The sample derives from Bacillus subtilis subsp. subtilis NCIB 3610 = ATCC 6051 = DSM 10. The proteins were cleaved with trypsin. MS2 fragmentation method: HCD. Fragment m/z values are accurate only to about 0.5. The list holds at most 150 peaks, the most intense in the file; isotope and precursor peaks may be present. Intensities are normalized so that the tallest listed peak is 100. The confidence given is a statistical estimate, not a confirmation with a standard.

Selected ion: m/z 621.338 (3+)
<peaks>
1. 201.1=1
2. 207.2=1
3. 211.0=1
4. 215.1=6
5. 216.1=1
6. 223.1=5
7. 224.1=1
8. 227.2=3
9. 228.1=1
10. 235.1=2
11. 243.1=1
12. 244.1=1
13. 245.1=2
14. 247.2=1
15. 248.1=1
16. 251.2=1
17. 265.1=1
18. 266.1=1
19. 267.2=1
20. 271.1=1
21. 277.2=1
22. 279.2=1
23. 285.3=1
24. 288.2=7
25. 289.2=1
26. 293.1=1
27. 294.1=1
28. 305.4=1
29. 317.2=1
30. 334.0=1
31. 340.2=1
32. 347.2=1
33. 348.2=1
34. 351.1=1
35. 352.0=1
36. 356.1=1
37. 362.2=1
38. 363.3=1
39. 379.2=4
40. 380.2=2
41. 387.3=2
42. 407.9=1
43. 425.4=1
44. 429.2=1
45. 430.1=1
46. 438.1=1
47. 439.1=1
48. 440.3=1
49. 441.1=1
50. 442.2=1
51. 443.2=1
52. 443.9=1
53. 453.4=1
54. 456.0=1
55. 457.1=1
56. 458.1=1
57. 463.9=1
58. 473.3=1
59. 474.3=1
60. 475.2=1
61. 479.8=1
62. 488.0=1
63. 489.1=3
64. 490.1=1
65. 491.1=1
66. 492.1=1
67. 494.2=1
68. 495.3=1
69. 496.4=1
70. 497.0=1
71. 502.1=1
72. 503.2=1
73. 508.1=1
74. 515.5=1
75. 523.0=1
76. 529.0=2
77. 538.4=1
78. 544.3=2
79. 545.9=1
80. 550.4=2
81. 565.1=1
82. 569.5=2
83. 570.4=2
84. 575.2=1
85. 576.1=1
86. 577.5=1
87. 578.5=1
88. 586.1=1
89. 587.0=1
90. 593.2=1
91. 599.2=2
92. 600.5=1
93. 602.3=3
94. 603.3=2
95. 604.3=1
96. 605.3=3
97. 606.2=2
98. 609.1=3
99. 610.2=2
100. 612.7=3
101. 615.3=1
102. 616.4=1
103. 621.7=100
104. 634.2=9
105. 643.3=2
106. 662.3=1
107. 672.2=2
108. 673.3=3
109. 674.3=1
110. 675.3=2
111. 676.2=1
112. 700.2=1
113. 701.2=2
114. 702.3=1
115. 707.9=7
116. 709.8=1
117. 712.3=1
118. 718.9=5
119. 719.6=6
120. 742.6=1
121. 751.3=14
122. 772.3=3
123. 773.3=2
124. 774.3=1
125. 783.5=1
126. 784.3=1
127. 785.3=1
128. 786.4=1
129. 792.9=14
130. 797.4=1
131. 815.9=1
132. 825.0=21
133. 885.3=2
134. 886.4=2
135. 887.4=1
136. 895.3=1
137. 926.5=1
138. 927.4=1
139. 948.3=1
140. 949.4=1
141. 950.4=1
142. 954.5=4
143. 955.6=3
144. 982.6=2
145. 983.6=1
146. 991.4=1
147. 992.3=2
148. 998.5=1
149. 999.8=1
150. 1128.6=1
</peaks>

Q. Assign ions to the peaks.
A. 215.1: b2, 288.2: y2, 362.2: b3, 602.3: y5, 605.3: y11(2+), 634.2: y12(2+), 701.2: y6, 702.3: y6+i, 707.9: y13(2+), 751.3: y14(2+), 772.3: y7, 773.3: y7+i, 982.6: y9, 983.6: y9+i

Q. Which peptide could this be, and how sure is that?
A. DVFSM[+15.9949]GARPIAVLNSLR
Est. probability: 0.99

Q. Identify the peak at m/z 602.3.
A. That's y5 at m/z 602.3, in other words the last 5 residues (LNSLR), charge 1+.

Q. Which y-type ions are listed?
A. y2, y5, y6, y7, y9, y11, y12, y13 and y14.

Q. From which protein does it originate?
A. Phosphoribosylformylglycinamidine synthase subunit PurL (purL, P12042), residues 122 to 138.